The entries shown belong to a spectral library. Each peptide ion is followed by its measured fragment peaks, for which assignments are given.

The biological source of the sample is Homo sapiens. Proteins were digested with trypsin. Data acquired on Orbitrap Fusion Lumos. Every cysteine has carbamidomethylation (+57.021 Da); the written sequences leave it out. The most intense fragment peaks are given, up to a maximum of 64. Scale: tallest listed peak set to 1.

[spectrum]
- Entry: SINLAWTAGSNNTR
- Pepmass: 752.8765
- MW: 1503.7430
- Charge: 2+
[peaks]
> 129.102 : 0.147
> 136.075 : 0.079
> 141.102 : 0.114
> 147.112 : 0.062
> 159.091 : 0.075 imm. W
> 169.097 : 0.110
> 173.128 : 0.260 a2
> 175.118 : 0.469 y1
> 200.140 : 0.150 IN-CO internal
> 201.123 : 0.190 b2
> 213.088 : 0.111
> 215.140 : 0.069
> 226.121 : 0.058
> 228.135 : 0.168 IN internal
> 234.548 : 0.064
> 249.099 : 0.065
> 270.109 : 0.104
> 288.203 : 0.197
> 299.171 : 0.077 NLA internal
> 314.371 : 0.057
> 315.166 : 0.406 b3
> 339.129 : 0.072
> 341.217 : 0.138 INL internal
> 357.141 : 0.085
> 368.194 : 0.056
> 398.221 : 0.058
> 400.256 : 0.058 a4
> 401.288 : 0.236
> 404.230 : 0.085
> 428.251 : 0.098 b4
> 482.278 : 0.059
> 489.247 : 0.076
> 506.272 : 0.176
> 514.372 : 0.150
> 529.283 : 0.056
> 545.251 : 0.063
> 576.300 : 0.131
> 637.340 : 0.072
> 640.340 : 0.067
> 648.308 : 0.240 y6
> 698.382 : 0.068
> 712.298 : 0.064
> 719.344 : 0.330 y7
> 730.396 : 0.055
> 734.377 : 0.164
> 819.434 : 0.073
> 820.392 : 0.538 y8
> 833.447 : 0.303
> 835.439 : 0.077
> 932.511 : 0.104
> 959.451 : 0.089
> 989.461 : 0.080
> 1006.470 : 1.000 y9
> 1019.551 : 0.222
> 1020.539 : 0.091
> 1077.506 : 0.484 y10
> 1169.584 : 0.090
> 1190.585 : 0.078 y11
> 1191.550 : 0.077
> 1267.600 : 0.064
> 1291.644 : 0.068
> 1292.691 : 0.097
> 1307.611 : 0.074
> 1407.690 : 0.070
Match probability: 0.99